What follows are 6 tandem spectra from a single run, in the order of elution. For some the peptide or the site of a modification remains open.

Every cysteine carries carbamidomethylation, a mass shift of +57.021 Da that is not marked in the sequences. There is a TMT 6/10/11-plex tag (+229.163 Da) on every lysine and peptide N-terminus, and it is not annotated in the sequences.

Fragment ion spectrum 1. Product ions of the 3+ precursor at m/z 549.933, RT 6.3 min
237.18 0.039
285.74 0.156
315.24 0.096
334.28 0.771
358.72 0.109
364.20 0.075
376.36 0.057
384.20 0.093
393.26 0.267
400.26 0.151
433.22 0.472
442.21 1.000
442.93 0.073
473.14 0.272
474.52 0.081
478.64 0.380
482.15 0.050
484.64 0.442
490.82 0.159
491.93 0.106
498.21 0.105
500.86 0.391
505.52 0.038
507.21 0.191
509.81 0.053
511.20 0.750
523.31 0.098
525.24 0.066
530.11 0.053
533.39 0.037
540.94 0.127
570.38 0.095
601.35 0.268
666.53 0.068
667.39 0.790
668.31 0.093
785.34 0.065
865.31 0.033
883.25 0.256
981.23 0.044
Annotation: 376.36 (y1) | 473.14 (y2) | 237.18 (y2^2) | 570.38 (y3) | 285.74 (y3^2) | 667.39 (y4) | 334.28 (y4^2) | 364.20 (b4^2) | 981.23 (b6) | 315.24 (b4-H3PO4^2) | 358.72 (b5-H3PO4^2) | 883.25 (b6-H3PO4) | 442.21 (b6-H3PO4^2) | 482.15 (b6-H2O^2) | 490.82 (b7-H3PO4^2) | 525.24 (a2) | 668.31 (y4+i)
Candidate: S(ph)RSSSS(ph)PPPK (prob. 40%) or SRS(ph)SSS(ph)PPPK (prob. 30%) or SRSS(ph)SS(ph)PPPK (prob. 25%)
Positional isomers that this scan does not fully resolve.
Protein: Serine/arginine repetitive matrix protein 2 (SRRM2, Q9UQ35) | Protein positions: 815-824

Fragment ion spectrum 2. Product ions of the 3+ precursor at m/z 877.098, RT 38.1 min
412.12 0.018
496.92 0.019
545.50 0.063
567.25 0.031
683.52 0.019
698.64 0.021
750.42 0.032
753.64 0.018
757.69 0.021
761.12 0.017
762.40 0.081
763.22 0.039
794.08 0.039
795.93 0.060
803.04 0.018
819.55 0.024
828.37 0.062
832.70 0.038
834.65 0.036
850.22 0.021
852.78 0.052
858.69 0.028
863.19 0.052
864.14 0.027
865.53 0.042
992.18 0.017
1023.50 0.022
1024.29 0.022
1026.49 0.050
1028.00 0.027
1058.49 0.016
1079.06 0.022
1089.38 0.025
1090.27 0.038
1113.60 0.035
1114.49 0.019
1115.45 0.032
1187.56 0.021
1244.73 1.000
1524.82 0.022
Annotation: no assignments
Candidate: unknown

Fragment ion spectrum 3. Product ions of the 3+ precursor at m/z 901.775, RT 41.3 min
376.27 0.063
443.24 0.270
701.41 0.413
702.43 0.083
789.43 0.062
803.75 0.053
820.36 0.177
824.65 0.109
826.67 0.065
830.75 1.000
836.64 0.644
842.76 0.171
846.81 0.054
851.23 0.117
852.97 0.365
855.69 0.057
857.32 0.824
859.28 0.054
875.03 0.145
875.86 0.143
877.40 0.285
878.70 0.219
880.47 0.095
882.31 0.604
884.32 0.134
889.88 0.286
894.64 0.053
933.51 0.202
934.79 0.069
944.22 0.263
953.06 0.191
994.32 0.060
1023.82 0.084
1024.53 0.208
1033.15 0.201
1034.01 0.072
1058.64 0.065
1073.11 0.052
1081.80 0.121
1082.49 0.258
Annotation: 376.27 (y1) | 701.41 (y4) | 855.69 (y14^2) | 933.51 (y15^2) | 994.32 (b7) | 875.03 (b15^2) | 857.32 (y6-H3PO4) | 1033.15 (y18-H3PO4^2) | 1073.11 (y18-H2O^2) | 443.24 (b3-H3PO4) | 820.36 (b6-H2O) | 953.06 (b17-H3PO4^2) | 1024.53 (y7-H2O or y17-H2O^2) | 1082.49 (y8-NH3 or y18^2) | 702.43 (y4+i)
Candidate: GSS(ph)PSIRPIQGSQGSSS(ph)PVEK (prob. 55%) or GS(ph)SPSIRPIQGSQGSSS(ph)PVEK (prob. 10%)
Positional isomers that this scan does not fully resolve.

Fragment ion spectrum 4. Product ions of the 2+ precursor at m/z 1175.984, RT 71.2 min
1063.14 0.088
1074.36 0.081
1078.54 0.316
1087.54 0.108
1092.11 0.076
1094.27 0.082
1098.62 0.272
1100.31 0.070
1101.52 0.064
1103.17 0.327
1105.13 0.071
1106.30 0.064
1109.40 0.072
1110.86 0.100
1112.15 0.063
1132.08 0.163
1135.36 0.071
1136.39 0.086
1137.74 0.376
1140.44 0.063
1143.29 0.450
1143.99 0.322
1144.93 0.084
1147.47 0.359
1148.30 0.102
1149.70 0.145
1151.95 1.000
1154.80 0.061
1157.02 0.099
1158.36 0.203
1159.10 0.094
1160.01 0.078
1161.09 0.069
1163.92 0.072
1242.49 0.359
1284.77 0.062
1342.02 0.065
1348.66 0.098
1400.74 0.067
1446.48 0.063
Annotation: no assignments
Candidate: none found

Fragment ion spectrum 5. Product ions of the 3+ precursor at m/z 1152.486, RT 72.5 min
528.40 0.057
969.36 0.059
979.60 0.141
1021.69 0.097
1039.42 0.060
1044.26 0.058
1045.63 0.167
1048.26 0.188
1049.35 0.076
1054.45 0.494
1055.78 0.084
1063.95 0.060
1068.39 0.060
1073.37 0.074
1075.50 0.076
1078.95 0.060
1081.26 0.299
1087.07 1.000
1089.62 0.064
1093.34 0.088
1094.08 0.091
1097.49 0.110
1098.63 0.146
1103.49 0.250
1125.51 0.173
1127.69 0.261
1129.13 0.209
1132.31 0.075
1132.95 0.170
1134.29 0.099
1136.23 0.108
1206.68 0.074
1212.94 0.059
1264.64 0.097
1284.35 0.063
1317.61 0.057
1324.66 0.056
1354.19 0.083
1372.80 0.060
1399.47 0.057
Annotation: no assignments
Candidate: unidentified

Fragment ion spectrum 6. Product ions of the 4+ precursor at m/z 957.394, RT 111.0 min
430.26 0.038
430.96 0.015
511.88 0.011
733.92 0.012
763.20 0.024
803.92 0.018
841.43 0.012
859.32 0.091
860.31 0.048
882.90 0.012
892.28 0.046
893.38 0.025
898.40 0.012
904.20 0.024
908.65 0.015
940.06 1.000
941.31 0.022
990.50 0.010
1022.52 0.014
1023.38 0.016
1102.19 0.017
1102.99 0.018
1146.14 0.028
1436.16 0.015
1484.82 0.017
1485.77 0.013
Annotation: 859.32 (y7) | 763.20 (b4) | 892.28 (b5) | 860.31 (y7+i) | 893.38 (b5+i)
Candidate: EAFWEPTSSDEGGAASDDS(ph)M(ox)T(ph)DLYPPELFTR (prob. 10%) or EAFWEPTSSDEGGAAS(ph)DDS(ph)M(ox)TDLYPPELFTR (prob. 5%) or EAFWEPTS(ph)SDEGGAAS(ph)DDSM(ox)TDLYPPELFTR (prob. 5%) or EAFWEPTS(ph)S(ph)DEGGAASDDSM(ox)TDLYPPELFTR (prob. 5%)
Positional isomers that this scan does not fully resolve.

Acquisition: Derived from Homo sapiens. Conditions of this sample: strain: HEK293T; material: cells; extract: phosphopeptide enrichment (Fe-NTA); fraction: 4. Cleavage enzyme: trypsin. MS/MS on Orbitrap Fusion Lumos, fragmentation by CID. Fragment tolerance: 0.5 m/z.